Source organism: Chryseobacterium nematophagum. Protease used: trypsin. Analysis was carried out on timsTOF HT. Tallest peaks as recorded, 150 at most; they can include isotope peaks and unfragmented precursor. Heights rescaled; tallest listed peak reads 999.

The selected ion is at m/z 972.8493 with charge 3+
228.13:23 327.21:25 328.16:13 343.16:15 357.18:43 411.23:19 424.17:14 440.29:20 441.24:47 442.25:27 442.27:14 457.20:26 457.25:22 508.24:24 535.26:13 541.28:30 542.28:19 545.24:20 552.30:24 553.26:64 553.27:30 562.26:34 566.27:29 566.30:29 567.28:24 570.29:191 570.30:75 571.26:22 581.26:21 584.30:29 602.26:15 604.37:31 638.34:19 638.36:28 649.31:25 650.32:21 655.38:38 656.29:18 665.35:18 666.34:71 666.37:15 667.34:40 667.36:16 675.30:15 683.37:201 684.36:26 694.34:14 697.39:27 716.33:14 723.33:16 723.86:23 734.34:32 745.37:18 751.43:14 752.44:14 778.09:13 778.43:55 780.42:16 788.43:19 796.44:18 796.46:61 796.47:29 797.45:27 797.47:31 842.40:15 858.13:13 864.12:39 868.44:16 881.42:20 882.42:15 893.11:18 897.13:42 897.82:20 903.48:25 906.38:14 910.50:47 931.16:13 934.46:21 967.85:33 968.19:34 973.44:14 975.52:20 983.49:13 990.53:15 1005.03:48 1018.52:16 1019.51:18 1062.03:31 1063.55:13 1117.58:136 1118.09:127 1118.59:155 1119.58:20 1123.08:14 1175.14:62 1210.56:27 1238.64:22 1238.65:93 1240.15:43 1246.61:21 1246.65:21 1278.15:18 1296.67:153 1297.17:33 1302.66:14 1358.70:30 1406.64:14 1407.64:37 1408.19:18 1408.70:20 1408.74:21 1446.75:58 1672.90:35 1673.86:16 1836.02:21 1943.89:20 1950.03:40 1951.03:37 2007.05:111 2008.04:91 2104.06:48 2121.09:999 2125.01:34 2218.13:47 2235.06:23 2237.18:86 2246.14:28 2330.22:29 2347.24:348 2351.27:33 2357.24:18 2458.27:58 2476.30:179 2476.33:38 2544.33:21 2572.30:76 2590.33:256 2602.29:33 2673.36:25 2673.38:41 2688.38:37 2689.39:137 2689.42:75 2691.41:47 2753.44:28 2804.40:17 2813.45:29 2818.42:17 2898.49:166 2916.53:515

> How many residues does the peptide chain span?
It contains 26 residues.

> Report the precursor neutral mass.
2915.526 Da, calculated as (m/z − 1.00728) × 3.

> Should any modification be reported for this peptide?
Nope.

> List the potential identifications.
1. LNVNELINGNYLISLDLDNGQKVTEK: 0.99

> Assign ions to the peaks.
* 604.37 = y_5
* 903.48 = y_8
* 1018.52 = y_9
* 566.30 = y_10++
* 1246.61 = y_11
* 1446.75 = y_13
* 723.86 = y_13++
* 780.42 = y_14++
* 1672.90 = y_15
* 1950.03 = y_17
* 975.52 = y_17++
* 2007.05 = y_18
* 2121.09 = y_19
* 1117.58 = y_20++
* 2347.24 = y_21
* 2476.30 = y_22
* 1238.65 = y_22++
* 2590.33 = y_23
* 864.12 = y_23+++
* 2689.39 = y_24
* 897.13 = y_24+++
* 228.13 = b_2
* 327.21 = b_3
* 441.24 = b_4
* 570.29 = b_5
* 683.37 = b_6
* 796.46 = b_7
* 910.50 = b_8
* 2104.06 = y_19-NH3
* 2330.22 = y_21-NH3
* 2458.27 = y_22-H2O
* 2572.30 = y_23-H2O
* 553.26 = b_5-NH3
* 666.34 = b_6-NH3
* 778.43 = b_7-H2O
* 1063.55 = b_10-H2O
* 2753.44 = b_25-NH3
* 655.38 = a_6
* 2916.53 = precursor
* 343.16 = internal VNE
* 357.18 = internal NEL
* 457.20 = internal NVNE
* 667.34 = b_6-NH3 isotope
* 797.45 = b_7 isotope
* 797.47 = b_7 isotope
* 1118.09 = y_20++ isotope
* 1118.59 = y_20++ 2nd isotope
* 1951.03 = y_17 isotope